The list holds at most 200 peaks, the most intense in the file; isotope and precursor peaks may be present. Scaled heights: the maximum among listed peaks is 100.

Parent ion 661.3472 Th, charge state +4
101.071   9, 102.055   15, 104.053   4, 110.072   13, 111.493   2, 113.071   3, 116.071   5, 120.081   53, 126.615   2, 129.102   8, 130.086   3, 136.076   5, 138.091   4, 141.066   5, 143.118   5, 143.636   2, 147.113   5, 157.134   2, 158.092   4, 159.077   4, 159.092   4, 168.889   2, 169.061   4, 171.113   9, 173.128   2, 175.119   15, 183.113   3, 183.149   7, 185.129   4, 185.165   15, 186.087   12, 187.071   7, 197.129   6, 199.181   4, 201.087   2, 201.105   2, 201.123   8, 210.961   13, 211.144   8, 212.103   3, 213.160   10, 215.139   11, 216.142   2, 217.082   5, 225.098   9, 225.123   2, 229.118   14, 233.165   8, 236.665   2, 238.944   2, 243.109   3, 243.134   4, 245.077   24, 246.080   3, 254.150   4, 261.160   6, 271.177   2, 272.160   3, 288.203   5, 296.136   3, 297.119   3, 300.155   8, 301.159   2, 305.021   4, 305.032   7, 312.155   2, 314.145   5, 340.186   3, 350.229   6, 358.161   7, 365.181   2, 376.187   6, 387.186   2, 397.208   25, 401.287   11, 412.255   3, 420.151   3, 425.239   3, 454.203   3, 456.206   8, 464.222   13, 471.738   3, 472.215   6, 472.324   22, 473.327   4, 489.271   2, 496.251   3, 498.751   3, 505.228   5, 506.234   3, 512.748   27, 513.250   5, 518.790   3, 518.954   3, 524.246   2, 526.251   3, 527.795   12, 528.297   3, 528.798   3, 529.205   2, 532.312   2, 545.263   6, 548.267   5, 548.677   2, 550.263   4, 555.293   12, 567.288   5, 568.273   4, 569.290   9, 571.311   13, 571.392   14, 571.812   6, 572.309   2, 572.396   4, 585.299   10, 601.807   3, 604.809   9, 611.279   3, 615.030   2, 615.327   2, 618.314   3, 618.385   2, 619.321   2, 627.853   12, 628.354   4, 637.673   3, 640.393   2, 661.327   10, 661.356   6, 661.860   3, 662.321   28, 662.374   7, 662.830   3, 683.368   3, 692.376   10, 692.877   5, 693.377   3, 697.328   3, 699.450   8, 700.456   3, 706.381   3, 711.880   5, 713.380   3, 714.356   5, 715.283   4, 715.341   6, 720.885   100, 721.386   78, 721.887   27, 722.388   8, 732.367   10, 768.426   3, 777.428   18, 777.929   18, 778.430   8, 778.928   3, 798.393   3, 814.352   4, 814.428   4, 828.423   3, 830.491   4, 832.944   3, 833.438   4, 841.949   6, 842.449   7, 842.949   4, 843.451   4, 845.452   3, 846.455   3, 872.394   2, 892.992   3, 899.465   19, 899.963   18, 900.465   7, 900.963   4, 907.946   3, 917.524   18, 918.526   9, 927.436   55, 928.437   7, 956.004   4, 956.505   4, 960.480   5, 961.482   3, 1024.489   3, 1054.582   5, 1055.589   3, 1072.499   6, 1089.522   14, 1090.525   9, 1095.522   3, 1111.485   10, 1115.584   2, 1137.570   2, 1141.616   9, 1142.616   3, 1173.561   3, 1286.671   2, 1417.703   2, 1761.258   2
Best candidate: ANQGTLFLDEIGEISHSMQVALLR, probability 0.99
Mods: none
Chemical formula: C115H188N32O37S
Theoretical neutral mass: 2641.3534 Da
Mass error: +2.4 ppm
Matched intensity: 67%
Bond coverage: 21 of 23
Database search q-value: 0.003
From protein: Acetoin dehydrogenase operon transcriptional activator AcoR (acoR, O31551)
Position in protein: 387-410
Species: Bacillus subtilis
Order taken from the database: A1-N2, G4-T5
Annotated peaks: y1 at 175.119, y2 at 288.203, y3 at 401.287, y4 at 472.324, y4²⁺ at 236.665, y5 at 571.392, y6 at 699.450, y6²⁺ at 350.229, y7 at 830.491, y8 at 917.524, y9 at 1054.582, y9²⁺ at 527.795, y10 at 1141.616, y10²⁺ at 571.311, y11²⁺ at 627.853, y12²⁺ at 692.376, y13²⁺ at 720.885, y14²⁺ at 777.428, y15²⁺ at 841.949, y16²⁺ at 899.465, y17²⁺ at 956.004, y17³⁺ at 637.673, b2 at 186.087, b3 at 314.145, b5 at 472.215, b6 at 585.299, b7 at 732.367, b8 at 845.452, b9 at 960.480, b10 at 1089.522, y2-NH3 at 271.177, y9-H2O²⁺ at 518.790, y12-H2O²⁺ at 683.368, y13-H2O²⁺ at 711.880, y14-H2O²⁺ at 768.426, y15-H2O²⁺ at 832.944, b2-NH3 at 169.061, b3-H2O at 296.136, b3-NH3 at 297.119, b5-H2O at 454.203, b6-H2O at 567.288, b6-NH3 at 568.273, b7-H2O at 714.356, b7-NH3 at 715.341, b8-NH3 at 828.423, b10-NH3 at 1072.499, a2 at 158.092, internal-GT-H2O at 141.066, internal-IG-CO at 143.118, internal-AL-CO at 157.134, internal-GT at 159.077, internal-IG at 171.113, internal-IS-CO at 173.128, internal-IS-H2O at 183.113, internal-AL at 185.129, internal-GE at 187.071, internal-TL-H2O at 197.129, internal-IS at 201.123, internal-TL at 215.139, internal-DE-CO at 217.082, internal-SH at 225.098, internal-EI-H2O at 225.123, internal-LD at 229.118, internal-LF-CO at 233.165, internal-NQ at 243.109, internal-EI at 243.134, internal-DE at 245.077, internal-GTL-H2O at 254.150, internal-LF at 261.160, internal-GTL at 272.160, internal-EIG at 300.155, internal-LDE at 358.161, internal-FLD at 376.187, internal-GEIS at 387.186, internal-QVAL at 412.255, internal-LFLD at 489.271, internal-FLDE at 505.228, immonium Q at 101.071, immonium E at 102.055, immonium M at 104.053, immonium H at 110.072, immonium F at 120.081, internal-TL+i at 216.142, internal-DE+i at 246.080, internal-EIG+i at 301.159, y4+i at 473.327, internal-FLDE+i at 506.234, y9²⁺+i at 528.297, y9²⁺+2i at 528.798, y10²⁺+i at 571.812, y10²⁺+2i at 572.309, y5+i at 572.396, y11²⁺+i at 628.354, y12²⁺+i at 692.877, y12²⁺+2i at 693.377, y6+i at 700.456, y13²⁺+i at 721.386, y13²⁺+2i at 721.887, y13²⁺+3i at 722.388, y14²⁺+i at 777.929, y14²⁺+2i at 778.430, y14²⁺+3i at 778.928, y15-H2O²⁺+i at 833.438, y15²⁺+i at 842.449, y15²⁺+2i at 842.949, y15²⁺+3i at 843.451, b8+i at 846.455, y16²⁺+i at 899.963, y16²⁺+2i at 900.465, y16²⁺+3i at 900.963, y8+i at 918.526, y17²⁺+i at 956.505, b9+i at 961.482, y9+i at 1055.589, b10+i at 1090.525, y10+i at 1142.616

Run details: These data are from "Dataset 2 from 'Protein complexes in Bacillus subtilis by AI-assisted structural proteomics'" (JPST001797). organism=Bacillus subtilis subsp. subtilis str. 168. Cleavage enzyme: trypsin. Instrument | Q Exactive HF.